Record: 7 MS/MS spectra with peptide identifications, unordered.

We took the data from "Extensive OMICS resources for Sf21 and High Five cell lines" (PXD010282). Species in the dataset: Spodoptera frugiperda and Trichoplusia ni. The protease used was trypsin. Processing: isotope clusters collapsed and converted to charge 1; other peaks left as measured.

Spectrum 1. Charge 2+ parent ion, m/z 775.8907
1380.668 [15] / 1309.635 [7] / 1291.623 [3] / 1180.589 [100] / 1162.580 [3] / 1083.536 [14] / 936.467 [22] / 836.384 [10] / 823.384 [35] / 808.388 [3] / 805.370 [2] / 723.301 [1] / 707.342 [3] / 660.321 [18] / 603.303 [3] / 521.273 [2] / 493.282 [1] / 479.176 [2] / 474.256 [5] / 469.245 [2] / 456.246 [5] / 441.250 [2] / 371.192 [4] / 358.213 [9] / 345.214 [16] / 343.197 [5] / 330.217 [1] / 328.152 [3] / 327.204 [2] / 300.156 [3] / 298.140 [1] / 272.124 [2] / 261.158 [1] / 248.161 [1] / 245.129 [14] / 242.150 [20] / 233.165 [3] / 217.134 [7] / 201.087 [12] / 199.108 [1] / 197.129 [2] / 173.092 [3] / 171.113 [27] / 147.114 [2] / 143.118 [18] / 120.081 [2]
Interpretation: AVAEPFIYGEEPTK - 99%
Molecular formula: C72H107N15O23
Explained peaks:
120.081: F immonium
143.118: a(2)
147.114: y(1)
171.113: b(2)
173.092: int(AE-28)
199.108: int(PT)
201.087: int(AE)
217.134: int(PF-28)
233.165: int(FI-28)
242.150: b(3)
245.129: int(PF)
248.161: y(2)
261.158: int(FI)
298.140: int(AEP)
300.156: int(VAE)
327.204: y(3)-18
328.152: int(EPT)
343.197: a(4)
345.214: y(3)
358.213: int(PFI)
371.192: b(4)
456.246: y(4)-18
474.256: y(4)
479.176: int(YGEE)
521.273: int(PFIY)
603.303: y(5)
660.321: y(6)
707.342: int(PFIYGE)
805.370: y(7)-18
823.384: y(7)
936.467: y(8)
1083.536: y(9)
1162.580: y(10)-18
1180.589: y(10)
1291.623: y(11)-18
1309.635: y(11)
1380.668: y(12)

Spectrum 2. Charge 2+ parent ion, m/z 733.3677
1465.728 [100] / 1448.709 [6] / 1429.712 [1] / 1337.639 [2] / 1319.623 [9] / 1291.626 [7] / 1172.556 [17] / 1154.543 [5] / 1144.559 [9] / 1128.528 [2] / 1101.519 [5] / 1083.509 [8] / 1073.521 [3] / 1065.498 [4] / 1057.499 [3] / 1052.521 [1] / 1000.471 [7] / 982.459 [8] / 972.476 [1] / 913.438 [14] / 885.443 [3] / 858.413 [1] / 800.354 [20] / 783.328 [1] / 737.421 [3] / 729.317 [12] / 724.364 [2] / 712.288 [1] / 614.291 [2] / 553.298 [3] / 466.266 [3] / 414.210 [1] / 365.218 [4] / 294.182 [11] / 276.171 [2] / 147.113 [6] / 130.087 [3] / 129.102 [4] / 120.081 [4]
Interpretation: RQEAEDALSTAFK - 99%
Molecular formula: C62H100N18O23
Explained peaks:
120.081: F immonium
129.102: y(1)-18
130.087: y(1)-17
147.113: y(1)
276.171: y(2)-18
294.182: y(2)
365.218: y(3)
414.210: b(3)
466.266: y(4)
553.298: y(5)
614.291: b(5)
712.288: b(6)-17
724.364: p-18^2
729.317: b(6)
737.421: y(7)
783.328: b(7)-17
800.354: b(7)
885.443: a(8)
913.438: b(8)
972.476: a(9)
982.459: b(9)-18
1000.471: b(9)
1052.521: y(10)
1073.521: a(10)
1083.509: b(10)-18
1101.519: b(10)
1144.559: a(11)
1154.543: b(11)-18
1172.556: b(11)
1291.626: y(12)-18
1319.623: b(12)
1465.728: p

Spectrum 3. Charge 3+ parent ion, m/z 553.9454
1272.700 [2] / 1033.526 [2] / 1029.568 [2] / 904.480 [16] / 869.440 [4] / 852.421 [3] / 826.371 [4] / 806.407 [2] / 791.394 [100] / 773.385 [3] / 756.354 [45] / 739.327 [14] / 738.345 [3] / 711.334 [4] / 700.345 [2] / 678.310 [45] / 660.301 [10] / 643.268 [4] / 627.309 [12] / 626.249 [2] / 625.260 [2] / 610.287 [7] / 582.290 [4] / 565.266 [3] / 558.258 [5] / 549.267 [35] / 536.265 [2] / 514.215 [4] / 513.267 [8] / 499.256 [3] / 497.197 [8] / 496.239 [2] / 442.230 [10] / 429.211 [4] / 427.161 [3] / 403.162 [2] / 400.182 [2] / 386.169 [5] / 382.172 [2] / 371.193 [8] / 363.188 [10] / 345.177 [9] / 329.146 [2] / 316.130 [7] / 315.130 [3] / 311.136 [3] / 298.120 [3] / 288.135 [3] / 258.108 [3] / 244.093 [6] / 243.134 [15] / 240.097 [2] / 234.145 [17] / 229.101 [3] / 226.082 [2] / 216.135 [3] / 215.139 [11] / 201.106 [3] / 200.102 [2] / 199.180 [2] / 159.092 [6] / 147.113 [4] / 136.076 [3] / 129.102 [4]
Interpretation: IEQAANEIIEWESK - 99%
Molecular formula: C73H114N18O26
Explained peaks:
129.102: y(1)-18
147.113: y(1)
159.092: W immonium
200.102: int(QA)
215.139: a(2)
216.135: y(2)-18
226.082: int(NE-18)
234.145: y(2)
240.097: int(EQ-18)
243.134: b(2)
244.093: int(NE)
258.108: int(EQ)
288.135: int(EW-28)
298.120: int(EW-18)
311.136: int(EQA-18)
315.130: int(ANE)
316.130: int(EW)
329.146: int(EQA)
345.177: y(3)-18
363.188: y(3)
371.193: b(3)
386.169: int(AANE)
400.182: int(EQAA)
403.162: int(WES)
429.211: int(IEW)
442.230: b(4)
496.239: b(5)-17
513.267: b(5)
549.267: y(4)
558.258: int(IEWE)
610.287: b(6)-17
627.309: b(6)
660.301: y(5)-18
678.310: y(5)
700.345: y(12)-18^2
738.345: b(7)-18
739.327: b(7)-17
756.354: b(7)
773.385: y(6)-18
791.394: y(6)
869.440: b(8)
904.480: y(7)
1033.526: y(8)

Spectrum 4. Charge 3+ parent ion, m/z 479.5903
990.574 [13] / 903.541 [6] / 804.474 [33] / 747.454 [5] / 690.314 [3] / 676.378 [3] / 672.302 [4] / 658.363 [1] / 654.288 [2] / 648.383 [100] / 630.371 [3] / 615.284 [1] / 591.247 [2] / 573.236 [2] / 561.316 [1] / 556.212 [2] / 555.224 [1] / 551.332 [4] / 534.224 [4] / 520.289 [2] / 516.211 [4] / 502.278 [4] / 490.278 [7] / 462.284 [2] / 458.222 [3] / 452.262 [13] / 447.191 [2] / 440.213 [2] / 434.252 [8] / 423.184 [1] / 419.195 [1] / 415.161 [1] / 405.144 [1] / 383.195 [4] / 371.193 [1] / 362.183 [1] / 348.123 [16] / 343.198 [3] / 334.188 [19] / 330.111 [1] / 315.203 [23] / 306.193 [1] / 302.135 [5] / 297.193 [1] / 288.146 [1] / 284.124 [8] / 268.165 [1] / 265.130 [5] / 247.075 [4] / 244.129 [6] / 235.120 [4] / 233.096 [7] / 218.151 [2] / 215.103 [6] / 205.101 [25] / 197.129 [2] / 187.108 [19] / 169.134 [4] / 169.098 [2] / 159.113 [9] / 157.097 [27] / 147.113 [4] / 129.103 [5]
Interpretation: TMDVSVGVPVHPAK - 99%
Molecular formula: C63H105N17O19S
Explained peaks:
129.103: y(1)-18
147.113: y(1)
157.097: int(VG)
159.113: int(VS-28)
169.098: int(PA)
169.134: int(VP-28)
187.108: int(VS)
197.129: int(VP)
205.101: a(2)
215.103: int(DV)
218.151: y(2)
233.096: b(2)
235.120: int(HP)
244.129: int(SVG)
247.075: int(MD)
284.124: int(DVS-18)
297.193: y(3)-18
302.135: int(DVS)
315.203: y(3)
330.111: b(3)-18
334.188: int(PVH)
343.198: int(VSVG)
348.123: b(3)
419.195: a(4)
434.252: y(4)-18
447.191: b(4)
452.262: y(4)
502.278: int(PVHPA)
516.211: b(5)-18
534.224: b(5)
551.332: y(5)
615.284: b(6)-18
648.383: y(6)
672.302: b(7)-18
690.314: b(7)
747.454: y(7)
804.474: y(8)
903.541: y(9)
990.574: y(10)

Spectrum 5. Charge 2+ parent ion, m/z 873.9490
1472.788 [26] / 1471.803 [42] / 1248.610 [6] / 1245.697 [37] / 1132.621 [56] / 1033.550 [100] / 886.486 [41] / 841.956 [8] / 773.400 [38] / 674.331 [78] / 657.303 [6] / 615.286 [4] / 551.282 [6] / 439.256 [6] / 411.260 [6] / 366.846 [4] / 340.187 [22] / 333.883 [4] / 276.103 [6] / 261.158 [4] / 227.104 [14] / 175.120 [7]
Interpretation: AGM(+15.99)PELVFLVPELC(+57.02)R - 99%
Molecular formula: C78H127N19O22S2
Explained peaks:
175.120: y(1)
227.104: int(PE)
261.158: int(FL)
276.103: b(3)
340.187: int(PEL)
439.256: int(PELV)
551.282: b(6)-64
615.286: b(6)
657.303: y(5)-17
674.331: y(5)
773.400: y(6)
841.956: p-64^2
886.486: y(7)
1033.550: y(8)
1132.621: y(9)
1245.697: y(10)
1471.803: y(12)

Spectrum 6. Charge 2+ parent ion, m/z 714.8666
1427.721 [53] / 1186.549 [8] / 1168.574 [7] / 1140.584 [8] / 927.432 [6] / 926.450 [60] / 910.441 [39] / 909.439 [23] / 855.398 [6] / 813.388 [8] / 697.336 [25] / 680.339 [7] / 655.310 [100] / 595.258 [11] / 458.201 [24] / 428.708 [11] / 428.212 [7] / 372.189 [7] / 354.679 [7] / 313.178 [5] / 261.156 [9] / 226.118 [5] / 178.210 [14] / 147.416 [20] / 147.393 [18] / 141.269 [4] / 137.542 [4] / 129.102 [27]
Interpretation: RADDHIFALENK - 99%
Molecular formula: C62H97N19O20
Explained peaks:
129.102: y(1)-18
261.156: y(2)
354.679: b(6)^2
372.189: y(3)-18
428.212: b(7)^2
458.201: b(4)
595.258: b(5)
855.398: b(7)
926.450: b(8)
1140.584: a(10)
1168.574: b(10)

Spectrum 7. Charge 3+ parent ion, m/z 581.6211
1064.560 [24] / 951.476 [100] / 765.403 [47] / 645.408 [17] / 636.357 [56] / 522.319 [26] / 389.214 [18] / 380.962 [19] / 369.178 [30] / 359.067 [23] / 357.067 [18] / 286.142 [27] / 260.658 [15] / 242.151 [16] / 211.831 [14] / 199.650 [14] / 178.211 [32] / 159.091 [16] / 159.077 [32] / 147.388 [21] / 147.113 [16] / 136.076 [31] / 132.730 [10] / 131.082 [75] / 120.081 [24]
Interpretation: SAEDIYLWENPLHR - 90%
Molecular formula: C79H115N21O24
Explained peaks:
131.082: a(2)
136.076: Y immonium
159.077: b(2)
159.091: W immonium
522.319: y(4)
636.357: y(5)
765.403: y(6)
951.476: y(7)
1064.560: y(8)